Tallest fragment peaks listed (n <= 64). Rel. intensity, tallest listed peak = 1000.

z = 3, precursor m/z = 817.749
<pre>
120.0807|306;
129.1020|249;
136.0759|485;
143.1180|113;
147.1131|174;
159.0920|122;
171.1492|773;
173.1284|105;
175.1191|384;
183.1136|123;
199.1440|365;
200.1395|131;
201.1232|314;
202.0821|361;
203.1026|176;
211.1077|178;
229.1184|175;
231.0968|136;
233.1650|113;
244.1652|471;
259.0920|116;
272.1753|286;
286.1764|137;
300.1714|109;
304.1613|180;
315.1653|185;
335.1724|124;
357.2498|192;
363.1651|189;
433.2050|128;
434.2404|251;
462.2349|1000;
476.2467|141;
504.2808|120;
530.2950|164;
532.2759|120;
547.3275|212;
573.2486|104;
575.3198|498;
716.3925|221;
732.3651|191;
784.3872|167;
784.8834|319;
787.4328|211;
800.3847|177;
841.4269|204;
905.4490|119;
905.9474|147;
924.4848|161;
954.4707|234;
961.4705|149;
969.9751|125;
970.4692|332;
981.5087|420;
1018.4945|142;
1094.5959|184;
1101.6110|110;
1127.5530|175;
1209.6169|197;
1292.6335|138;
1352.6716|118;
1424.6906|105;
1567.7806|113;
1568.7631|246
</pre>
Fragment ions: y1 +R = 175.1191 | y2 +E = 304.1613 | y3 +E = 433.2050 | y4 +V = 532.2759 | y6 +AL = 716.3925 | y7 +A = 787.4328 | y8 +H = 924.4848 | y9 +G = 981.5087 | y10 +L = 1094.5959 | y11 +D = 1209.6169 | y14 +SE[Methyl]Q = 1567.7806 | y14++ = 784.3872 | y16++ +EI = 905.4490 | y17++ +E = 969.9751 | b2 +VV = 199.1440 | b3 +S = 286.1764 | y13-NH3++ = 732.3651 | y17-NH3++ = 961.4705 | b9-NH3 = 954.4707 | a2 = 171.1492 | int. SNI = 315.1653 | y16++ 13C = 905.9474
Interpretation: VVSNIEEISE[Methyl]QDLGHAALVEER [moderate, 75%]; else VVSNIEEISEQD[Methyl]LGHAALVEER [very low, 10%]
Same sequence; the site is what is uncertain.
Neutral mass: 2450.225 Da

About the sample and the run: Sample conditions: organism: Metallosphaera javensis; material: whole cells; treatment: none (host monoculture). The proteins underwent trypsin digestion. The measurements used Orbitrap Exploris 480 as the mass spectrometer and HCD for fragmentation.